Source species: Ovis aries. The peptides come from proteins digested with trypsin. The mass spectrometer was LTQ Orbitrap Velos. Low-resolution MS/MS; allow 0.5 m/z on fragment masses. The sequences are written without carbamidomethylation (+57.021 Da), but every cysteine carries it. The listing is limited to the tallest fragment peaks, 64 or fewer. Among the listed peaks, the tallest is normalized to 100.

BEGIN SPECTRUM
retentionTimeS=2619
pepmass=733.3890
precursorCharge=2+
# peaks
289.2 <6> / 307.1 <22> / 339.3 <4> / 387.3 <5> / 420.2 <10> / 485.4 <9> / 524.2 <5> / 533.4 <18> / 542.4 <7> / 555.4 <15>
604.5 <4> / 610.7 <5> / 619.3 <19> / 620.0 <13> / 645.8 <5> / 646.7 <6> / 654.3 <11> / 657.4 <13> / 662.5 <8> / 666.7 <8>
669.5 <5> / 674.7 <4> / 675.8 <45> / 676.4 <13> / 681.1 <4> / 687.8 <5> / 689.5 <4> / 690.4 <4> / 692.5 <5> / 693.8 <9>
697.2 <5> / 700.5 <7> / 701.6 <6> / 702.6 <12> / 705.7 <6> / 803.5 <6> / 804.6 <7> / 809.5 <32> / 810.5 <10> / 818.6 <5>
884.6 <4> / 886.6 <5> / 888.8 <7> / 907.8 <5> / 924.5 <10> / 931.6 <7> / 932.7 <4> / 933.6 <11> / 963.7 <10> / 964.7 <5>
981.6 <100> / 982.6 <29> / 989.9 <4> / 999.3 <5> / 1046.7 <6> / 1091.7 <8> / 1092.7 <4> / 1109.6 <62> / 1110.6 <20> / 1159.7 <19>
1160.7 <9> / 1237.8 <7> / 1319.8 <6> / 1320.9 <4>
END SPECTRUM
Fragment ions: {"307.1": "y2 +CK", "420.2": "y3 +L", "533.4": "y4 +L", "662.5": "y5 +E", "809.5": "y6 +F", "924.5": "y7 +D", "981.6": "y8 +G", "1109.6": "y9 +K", "555.4": "y9 2+", "1237.8": "y10 +K", "619.3": "y10 2+", "675.8": "y11 2+ +L", "485.4": "b4", "542.4": "b5 +G", "657.4": "b6 +D", "804.6": "b7 +F", "933.6": "b8 +E", "1046.7": "b9 +L", "1159.7": "b10 +L", "1319.8": "b11 +C", "289.2": "y2-H2O", "1091.7": "y9-H2O", "339.3": "b3-H2O", "810.5": "y6 M+1", "982.6": "y8 M+1", "1110.6": "y9 M+1", "1160.7": "b10 M+1", "1320.9": "b11 M+1"}
Rank 1: DLKKGDFELLCK (0.99)
PTMs: only the fixed ones
Formula: C65H108N16O20S
Error: -0.8 ppm
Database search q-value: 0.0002
Measured neutral mass: 1464.763 Da
Residues the ladder does not order: none